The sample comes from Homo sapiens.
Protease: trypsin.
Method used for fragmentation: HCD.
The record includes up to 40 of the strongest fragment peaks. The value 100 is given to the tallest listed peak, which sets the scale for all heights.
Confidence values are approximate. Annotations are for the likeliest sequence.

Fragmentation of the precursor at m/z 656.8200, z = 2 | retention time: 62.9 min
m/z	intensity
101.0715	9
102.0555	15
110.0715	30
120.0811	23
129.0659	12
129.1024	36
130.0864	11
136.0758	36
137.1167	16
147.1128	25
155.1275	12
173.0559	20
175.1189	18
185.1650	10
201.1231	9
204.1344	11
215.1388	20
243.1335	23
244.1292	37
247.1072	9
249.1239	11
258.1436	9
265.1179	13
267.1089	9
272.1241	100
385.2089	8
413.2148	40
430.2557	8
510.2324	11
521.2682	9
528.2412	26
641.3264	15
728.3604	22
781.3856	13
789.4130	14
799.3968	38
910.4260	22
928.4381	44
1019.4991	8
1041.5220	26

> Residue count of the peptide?
A total of 12 residues.

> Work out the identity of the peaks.
ion	m/z
b3	272.1241
y8	928.4381
y3	413.2148
y7	799.3968
a3	244.1292
y1-H2O	129.1024
imm. H	110.0715
y9	1041.5220
y4	528.2412
y1	147.1128
int IE	243.1335
y6	728.3604
y8-H2O	910.4260
b2	173.0559
int IE-CO	215.1388
y5	641.3264
imm. E	102.0555
y7-H2O	781.3856
y1-NH3	130.0864
y4-H2O	510.2324
y2-H2O	258.1436
y9(2+)	521.2682
int HE	267.1089
int SI	201.1231
b4	385.2089

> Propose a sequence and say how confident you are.
DGVIEASIN(deam)HEK (99%)

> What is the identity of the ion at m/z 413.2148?
m/z 413.2148 is identified as y3, representing the last 3 residues (HEK), charge 1+.